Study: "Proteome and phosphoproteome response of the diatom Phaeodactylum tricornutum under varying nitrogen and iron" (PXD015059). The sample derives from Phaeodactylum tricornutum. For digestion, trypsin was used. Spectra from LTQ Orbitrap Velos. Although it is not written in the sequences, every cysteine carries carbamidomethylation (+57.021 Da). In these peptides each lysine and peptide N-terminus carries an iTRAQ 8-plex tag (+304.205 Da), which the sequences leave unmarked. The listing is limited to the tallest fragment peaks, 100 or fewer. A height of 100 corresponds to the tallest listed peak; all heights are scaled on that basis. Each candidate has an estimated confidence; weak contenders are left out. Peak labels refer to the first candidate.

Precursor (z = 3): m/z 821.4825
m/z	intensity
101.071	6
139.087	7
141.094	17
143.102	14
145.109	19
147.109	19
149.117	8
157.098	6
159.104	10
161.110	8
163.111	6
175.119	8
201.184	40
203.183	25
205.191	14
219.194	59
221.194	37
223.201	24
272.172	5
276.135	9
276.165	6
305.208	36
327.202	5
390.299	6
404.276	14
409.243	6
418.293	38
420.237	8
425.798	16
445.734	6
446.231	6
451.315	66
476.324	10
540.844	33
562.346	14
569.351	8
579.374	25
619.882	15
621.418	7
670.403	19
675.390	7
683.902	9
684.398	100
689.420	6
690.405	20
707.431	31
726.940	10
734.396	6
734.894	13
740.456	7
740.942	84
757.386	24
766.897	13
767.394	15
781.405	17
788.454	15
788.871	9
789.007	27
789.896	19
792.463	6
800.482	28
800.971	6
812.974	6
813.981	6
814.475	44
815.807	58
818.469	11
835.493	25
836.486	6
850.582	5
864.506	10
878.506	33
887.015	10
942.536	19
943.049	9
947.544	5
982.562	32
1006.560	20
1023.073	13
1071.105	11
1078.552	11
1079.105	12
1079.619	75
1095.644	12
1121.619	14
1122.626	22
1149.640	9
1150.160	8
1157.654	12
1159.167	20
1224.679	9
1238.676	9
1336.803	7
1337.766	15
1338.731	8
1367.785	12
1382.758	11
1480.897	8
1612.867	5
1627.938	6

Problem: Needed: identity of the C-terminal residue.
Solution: K, that is, lysine.

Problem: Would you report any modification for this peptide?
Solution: No reportable modification.

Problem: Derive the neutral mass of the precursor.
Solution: 2461.426 Da = 3 × (m/z − 1.00728).

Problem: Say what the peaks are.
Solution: 451.32 is y1 +K, 579.37 is y2 +Q, 707.43 is y3 +Q, 835.49 is y4 +Q, 982.56 is y5 +F, 1095.64 is y6 +L, 1224.68 is y7 +E, 1382.76 is y9 +GT, 1612.87 is y11 +TE, 1023.07 is y12++ +K, 418.29 is b1 +L, 850.58 is b2 +K, 425.80 is b2++, 476.32 is b3++ +T, 540.84 is b4++ +E, 569.35 is b5++ +G, 619.88 is b6++ +T, 1367.79 is b7 +E, 684.40 is b7++, 1480.90 is b8 +L, 740.94 is b8++, 1627.94 is b9 +F, 814.48 is b9++, 878.51 is b10++ +Q, 942.54 is b11++ +Q, 1006.56 is b12++ +Q, 562.35 is y2-NH3, 689.42 is y3-H2O, 690.41 is y3-NH3, 818.47 is y4-NH3, 675.39 is b7-H2O++, 390.30 is a1, 815.81 is p-NH3+++, 276.14 is int(FQ), 101.07 is Q immonium

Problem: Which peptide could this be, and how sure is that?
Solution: LKTEGTELFQQQK (confidence 99%)

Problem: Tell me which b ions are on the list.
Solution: b1, b2, b3, b4, b5, b6, b7, b8, b9, b10, b11 and b12.

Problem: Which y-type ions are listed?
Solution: y1, y2, y3, y4, y5, y6, y7, y9, y11 and y12.

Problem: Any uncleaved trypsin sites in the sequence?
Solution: 1; cleavage was missed after K2.